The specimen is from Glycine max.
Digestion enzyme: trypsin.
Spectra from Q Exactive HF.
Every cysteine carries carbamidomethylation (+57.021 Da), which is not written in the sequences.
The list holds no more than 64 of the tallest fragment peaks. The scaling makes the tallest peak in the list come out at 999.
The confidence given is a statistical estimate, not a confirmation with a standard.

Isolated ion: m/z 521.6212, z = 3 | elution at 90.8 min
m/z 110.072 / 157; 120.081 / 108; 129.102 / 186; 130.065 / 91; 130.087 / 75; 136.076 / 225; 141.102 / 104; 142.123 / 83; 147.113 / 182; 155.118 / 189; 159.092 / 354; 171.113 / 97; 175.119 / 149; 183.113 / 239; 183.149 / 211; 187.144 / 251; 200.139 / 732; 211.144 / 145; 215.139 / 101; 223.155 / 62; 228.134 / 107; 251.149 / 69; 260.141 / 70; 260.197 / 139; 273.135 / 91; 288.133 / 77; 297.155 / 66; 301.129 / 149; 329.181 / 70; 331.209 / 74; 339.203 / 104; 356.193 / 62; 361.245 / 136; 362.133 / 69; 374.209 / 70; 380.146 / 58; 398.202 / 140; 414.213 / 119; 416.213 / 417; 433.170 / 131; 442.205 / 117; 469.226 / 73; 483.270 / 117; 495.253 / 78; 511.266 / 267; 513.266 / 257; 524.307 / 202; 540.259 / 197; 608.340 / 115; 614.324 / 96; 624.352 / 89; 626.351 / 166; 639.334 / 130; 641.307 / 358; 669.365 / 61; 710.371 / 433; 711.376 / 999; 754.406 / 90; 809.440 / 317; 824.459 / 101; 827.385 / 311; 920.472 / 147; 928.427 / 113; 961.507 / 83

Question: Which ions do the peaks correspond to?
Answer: 147.113 = y_1 +K | 260.197 = y_2 +L | 361.245 = y_3 +T | 524.307 = y_4 +Y | 639.334 = y_5 +D | 710.371 = y_6 +A | 809.440 = y_7 +V | 416.213 = b_4 | 513.266 = b_5 +P | 626.351 = b_6 +L | 754.406 = b_7 +Q | 129.102 = y_1-H2O | 130.087 = y_1-NH3 | 920.472 = y_8-NH3 | 297.155 = b_3-H2O | 398.202 = b_4-H2O | 495.253 = b_5-H2O | 608.340 = b_6-H2O | 511.266 = b_10-H2O++ | 339.203 = int. PLQ | 362.133 = int. DYT-H2O | 380.146 = int. DYT | 136.076 = imm. Y

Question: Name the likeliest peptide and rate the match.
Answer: DKATPLQVADYTLK
Probability: 0.99
Further peaks fit a co-eluting peptide: NIPIYHIPGPEGVR [z=3] - 175.119 = y_1 | 228.134 = b_2 | 331.209 = y_3 | 614.324 = y_6 | 711.376 = y_7 | 824.459 = y_8